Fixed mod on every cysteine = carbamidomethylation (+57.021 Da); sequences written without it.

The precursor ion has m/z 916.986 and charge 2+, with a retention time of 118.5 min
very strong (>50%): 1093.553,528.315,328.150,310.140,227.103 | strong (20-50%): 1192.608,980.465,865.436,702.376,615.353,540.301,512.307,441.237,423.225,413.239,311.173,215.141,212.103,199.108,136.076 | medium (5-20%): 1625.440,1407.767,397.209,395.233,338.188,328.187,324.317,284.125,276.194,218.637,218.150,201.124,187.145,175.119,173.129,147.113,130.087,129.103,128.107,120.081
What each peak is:
147.113 → y_1
218.150 → y_2
528.315 → y_5
615.353 → y_6
702.376 → y_7
865.436 → y_8
980.465 → y_9
1093.553 → y_10
1192.608 → y_11
201.124 → b_2
129.103 → y_1-H2O
130.087 → y_1-NH3
173.129 → a_2
310.140 → internal TPE-H2O
311.173 → internal PNV
328.150 → internal TPE
328.187 → internal VID
441.237 → internal PETI
540.301 → internal PETIV
136.076 → imm Y
Candidate: VTPETIVIDYSSPNVAK
Confidence in the match: 99%
PTMs: none; Monoisotopic mass: 1831.9567 Da; Bonds covered: 10 of 16; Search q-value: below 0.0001; Protein: Arginine--tRNA ligase (argS, B4ETN5); Protein positions: 110-126

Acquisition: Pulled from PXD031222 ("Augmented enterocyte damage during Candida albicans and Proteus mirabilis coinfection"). Species in the dataset: Candida albicans and Proteus mirabilis HI4320. Recorded for this sample: strain: HI4320; medium: KBM cell culture medium; treatment: none (unconditioned medium); time: 5 h. Enzyme: trypsin. Source instrument: Q Exactive HF.